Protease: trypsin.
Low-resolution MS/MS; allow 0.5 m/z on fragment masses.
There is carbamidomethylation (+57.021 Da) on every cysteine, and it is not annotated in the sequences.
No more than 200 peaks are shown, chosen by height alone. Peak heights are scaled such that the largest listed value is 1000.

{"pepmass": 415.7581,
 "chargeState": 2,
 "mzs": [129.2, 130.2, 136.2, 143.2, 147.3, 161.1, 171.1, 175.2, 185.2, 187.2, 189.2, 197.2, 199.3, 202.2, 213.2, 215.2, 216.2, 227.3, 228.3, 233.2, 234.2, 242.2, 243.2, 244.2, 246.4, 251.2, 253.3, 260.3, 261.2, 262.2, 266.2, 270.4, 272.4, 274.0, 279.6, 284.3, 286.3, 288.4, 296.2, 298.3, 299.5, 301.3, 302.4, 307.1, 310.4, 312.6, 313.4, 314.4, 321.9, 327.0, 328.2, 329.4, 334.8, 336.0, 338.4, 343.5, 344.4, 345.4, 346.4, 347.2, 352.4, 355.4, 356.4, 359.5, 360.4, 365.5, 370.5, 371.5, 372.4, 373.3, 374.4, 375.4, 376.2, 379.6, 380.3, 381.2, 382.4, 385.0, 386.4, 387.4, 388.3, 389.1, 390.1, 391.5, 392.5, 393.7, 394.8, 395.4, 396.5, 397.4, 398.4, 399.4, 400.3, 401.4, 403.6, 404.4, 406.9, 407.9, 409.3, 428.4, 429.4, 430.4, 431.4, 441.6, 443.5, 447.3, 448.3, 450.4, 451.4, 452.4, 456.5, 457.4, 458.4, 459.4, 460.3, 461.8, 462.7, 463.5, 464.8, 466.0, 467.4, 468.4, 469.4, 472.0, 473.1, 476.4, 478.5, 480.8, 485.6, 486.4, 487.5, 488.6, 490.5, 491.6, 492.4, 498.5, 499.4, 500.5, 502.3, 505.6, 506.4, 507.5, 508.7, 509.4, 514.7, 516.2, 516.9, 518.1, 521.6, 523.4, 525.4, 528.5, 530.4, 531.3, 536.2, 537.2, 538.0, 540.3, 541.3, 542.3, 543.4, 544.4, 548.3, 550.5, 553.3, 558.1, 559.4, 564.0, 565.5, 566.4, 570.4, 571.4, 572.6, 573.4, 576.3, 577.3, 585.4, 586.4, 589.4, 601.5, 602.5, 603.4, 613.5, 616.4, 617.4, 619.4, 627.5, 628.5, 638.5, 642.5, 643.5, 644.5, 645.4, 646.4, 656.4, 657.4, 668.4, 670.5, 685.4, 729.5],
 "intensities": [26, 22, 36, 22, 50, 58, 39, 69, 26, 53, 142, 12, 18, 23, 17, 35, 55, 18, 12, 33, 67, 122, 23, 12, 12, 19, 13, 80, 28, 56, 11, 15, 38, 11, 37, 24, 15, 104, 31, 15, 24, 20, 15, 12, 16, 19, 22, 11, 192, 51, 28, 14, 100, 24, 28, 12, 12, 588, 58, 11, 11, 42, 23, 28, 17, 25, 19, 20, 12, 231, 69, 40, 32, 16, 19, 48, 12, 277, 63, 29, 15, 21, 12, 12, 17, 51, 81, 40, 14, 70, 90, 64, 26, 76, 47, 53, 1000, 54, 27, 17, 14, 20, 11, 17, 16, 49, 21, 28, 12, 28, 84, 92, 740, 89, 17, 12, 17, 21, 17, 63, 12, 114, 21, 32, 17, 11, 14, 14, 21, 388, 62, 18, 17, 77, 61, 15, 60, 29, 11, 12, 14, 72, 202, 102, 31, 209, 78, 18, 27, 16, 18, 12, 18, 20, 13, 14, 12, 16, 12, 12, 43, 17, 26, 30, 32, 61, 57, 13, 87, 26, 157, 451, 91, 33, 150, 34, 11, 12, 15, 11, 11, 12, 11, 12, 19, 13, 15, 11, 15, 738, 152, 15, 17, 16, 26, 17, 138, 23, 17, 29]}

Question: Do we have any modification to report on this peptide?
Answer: Nope.

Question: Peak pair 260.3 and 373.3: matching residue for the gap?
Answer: The residue matching the gap of 113.0 is leucine or isoleucine (L/I), residue mass 113.1.

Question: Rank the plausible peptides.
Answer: TSALIGLR (high)

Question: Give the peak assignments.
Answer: 406.9 [precursor-H2O++], 458.4 [y4], 642.5 [y6], 345.4 [y3], 571.4 [y5], 486.4 [b5], 373.3 [b4], 321.9 [y6++], 643.5 [y6 13C], 189.2 [b2], 242.2 [b3-H2O], 468.4 [b5-H2O], 288.4 [y2], 572.6 [y5 13C], 459.4 [y4 13C], 260.3 [b3], 175.2 [y1], 374.4 [b4 13C], 487.5 [b5 13C], 161.1 [a2], 543.4 [b6], 171.1 [b2-H2O], 729.5 [y7], 656.4 [b7], 469.4 [b5-H2O 13C], 544.4 [b6 13C]

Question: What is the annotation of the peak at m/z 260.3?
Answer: m/z 260.3 is due to b3, that is, the first 3 residues (TSA), charge 1+.